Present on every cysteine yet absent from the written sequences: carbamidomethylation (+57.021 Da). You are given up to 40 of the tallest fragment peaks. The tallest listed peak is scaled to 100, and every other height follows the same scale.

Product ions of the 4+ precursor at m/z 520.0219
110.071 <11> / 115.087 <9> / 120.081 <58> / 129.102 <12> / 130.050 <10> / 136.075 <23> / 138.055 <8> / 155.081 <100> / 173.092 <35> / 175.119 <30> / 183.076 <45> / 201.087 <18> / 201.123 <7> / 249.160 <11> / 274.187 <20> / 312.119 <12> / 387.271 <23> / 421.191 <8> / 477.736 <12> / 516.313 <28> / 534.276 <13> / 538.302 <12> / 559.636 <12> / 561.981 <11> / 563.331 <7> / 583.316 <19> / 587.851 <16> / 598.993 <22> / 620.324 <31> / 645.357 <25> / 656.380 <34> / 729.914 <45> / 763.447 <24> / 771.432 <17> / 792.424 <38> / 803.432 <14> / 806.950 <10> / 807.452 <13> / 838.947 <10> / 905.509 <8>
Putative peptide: EAEAAM[+15.9949]FHRLLFEELVR (prob. 0.90)
Formula: C93H145N25O27S
Monoisotopic mass: 2076.0462 Da
Precursor mass error: +5.9 ppm
Intensity explained: 63%
Protein: Isoform M1 of Pyruvate kinase PKM (Pkm, P52480-2)
Organism: Mus musculus
Order not shown by the fragments: E1-A2, R9-L10
Peak identities: H immonium 110.07; F immonium 120.08; a2 173.09; y1 175.12; b2-H2O 183.08; b2 201.09; y2 274.19; b3-H2O 312.12; y3 387.27; y4 516.31; y13^3 559.64; y14^3 583.32; y9^2 587.85; y5 645.36; y10^2 656.38; y11^2 729.91; y12-CH4SO^2 771.43; y6 792.42; y12^2 803.43; y13-CH4SO^2 806.95; y13-CH4SO^2 iso1 807.45; y13^2 838.95; y7 905.51

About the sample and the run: Organisms in this study: Homo sapiens and Mus musculus. Conditions of this sample: strain: C57BL/6; material: cerebellum; genotype: wild type; extract: whole tissue lysate (8 M urea); method: Orbitrap Exploris 480. Digestion was done with trypsin. The fragmentation method was HCD.